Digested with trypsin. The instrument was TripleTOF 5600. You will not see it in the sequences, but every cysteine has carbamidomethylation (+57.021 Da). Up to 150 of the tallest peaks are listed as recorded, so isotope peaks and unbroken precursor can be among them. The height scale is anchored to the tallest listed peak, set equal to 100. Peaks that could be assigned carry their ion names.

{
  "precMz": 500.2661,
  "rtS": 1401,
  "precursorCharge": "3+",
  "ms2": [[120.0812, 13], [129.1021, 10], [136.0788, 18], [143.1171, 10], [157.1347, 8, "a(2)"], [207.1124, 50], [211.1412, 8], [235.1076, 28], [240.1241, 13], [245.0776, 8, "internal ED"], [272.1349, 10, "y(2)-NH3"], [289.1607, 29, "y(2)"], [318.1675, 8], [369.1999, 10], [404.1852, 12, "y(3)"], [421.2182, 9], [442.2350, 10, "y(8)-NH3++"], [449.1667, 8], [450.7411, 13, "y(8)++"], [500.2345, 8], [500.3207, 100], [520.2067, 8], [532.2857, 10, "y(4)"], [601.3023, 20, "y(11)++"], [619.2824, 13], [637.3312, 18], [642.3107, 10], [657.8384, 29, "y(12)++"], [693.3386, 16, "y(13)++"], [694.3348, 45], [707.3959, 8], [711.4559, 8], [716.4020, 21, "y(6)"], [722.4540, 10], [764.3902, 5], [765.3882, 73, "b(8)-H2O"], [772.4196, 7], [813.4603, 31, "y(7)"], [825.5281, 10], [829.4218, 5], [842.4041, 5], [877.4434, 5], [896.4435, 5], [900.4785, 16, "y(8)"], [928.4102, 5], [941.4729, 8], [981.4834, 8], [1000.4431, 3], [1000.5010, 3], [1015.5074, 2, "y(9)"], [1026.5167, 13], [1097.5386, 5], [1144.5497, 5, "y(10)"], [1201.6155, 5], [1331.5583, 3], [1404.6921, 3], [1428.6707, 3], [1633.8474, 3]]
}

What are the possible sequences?
IALGEDSPAIKDNR (confident, 99%)

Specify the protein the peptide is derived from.
Aspartate aminotransferase (A0A9R1SJA0), residues 85 to 98 (other genes whose proteins hold it: 10).